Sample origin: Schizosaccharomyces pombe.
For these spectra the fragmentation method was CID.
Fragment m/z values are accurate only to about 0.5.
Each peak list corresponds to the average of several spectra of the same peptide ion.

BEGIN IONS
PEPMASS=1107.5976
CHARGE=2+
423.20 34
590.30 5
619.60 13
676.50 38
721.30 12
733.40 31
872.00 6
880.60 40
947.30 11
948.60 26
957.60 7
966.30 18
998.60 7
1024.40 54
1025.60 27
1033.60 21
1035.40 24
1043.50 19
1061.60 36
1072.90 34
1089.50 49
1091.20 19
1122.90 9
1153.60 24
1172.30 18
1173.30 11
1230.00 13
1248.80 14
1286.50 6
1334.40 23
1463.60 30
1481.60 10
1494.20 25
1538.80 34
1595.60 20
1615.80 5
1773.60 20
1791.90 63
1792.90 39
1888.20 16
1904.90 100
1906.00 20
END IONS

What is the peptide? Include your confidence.
FVM(+15.99)TIINILEGSFGGPVIYK (high, 99%)

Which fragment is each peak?
423.20 y3 | 590.30 b5-H2O | 619.60 y5 | 676.50 y6 | 721.30 b6 | 733.40 y7 | 880.60 y8 | 948.60 b8 | 1024.40 y10 | 1025.60 y10 isotope | 1033.60 a9 | 1043.50 b9-H2O | 1061.60 b9 | 1153.60 y11 | 1463.60 b13-H2O | 1481.60 b13 | 1538.80 b14 | 1595.60 b15 | 1791.90 b17 | 1792.90 b17 isotope | 1904.90 b18 | 1906.00 b18 isotope

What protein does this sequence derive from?
Ribosome biogenesis protein brx1 (brx1, Q9HGL6), residues 225 to 244.